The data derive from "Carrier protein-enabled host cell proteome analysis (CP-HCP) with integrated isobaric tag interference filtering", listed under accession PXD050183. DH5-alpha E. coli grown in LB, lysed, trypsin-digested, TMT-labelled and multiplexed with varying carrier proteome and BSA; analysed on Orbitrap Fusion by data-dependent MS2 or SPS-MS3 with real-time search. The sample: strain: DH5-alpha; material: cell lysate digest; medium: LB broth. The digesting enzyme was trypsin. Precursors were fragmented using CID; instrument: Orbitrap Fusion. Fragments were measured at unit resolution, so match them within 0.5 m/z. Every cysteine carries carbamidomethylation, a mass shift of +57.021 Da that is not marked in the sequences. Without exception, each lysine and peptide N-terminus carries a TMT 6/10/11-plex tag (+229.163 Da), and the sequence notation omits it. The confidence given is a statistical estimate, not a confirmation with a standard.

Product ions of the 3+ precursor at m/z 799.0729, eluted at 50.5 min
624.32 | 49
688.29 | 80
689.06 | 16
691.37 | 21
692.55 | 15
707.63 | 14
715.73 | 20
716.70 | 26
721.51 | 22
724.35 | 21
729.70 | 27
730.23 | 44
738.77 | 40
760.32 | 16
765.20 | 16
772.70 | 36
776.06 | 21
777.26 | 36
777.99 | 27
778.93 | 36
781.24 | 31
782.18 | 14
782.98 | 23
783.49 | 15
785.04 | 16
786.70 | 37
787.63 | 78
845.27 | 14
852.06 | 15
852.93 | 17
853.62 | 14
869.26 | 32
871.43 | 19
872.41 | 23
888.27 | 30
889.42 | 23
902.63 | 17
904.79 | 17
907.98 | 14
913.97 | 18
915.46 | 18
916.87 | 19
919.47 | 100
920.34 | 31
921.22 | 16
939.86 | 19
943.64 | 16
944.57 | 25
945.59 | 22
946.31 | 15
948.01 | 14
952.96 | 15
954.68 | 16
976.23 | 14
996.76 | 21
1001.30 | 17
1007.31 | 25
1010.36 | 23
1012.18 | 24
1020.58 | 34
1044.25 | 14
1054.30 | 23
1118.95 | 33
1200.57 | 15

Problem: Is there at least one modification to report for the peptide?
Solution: Negative.

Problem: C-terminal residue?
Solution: K (lysine).

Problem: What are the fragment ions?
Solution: 691.37: y3, 919.47: y5, 1020.58: y6, 888.27: y13^2+, 916.87: y14^2+, 721.51: b5, 915.46: b7, 624.32: b10^2+, 688.29: b11^2+, 738.77: b12^2+, 787.63: b13^2+, 852.93: b14^2+, 1010.36: y16^2+ or b16^2+, 920.34: y5 M+1

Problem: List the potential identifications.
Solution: FDAGTHGFNAQTPMWEK
Conf.: 99%

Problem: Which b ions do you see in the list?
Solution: b5, b7, b10, b11, b12, b13 and b14.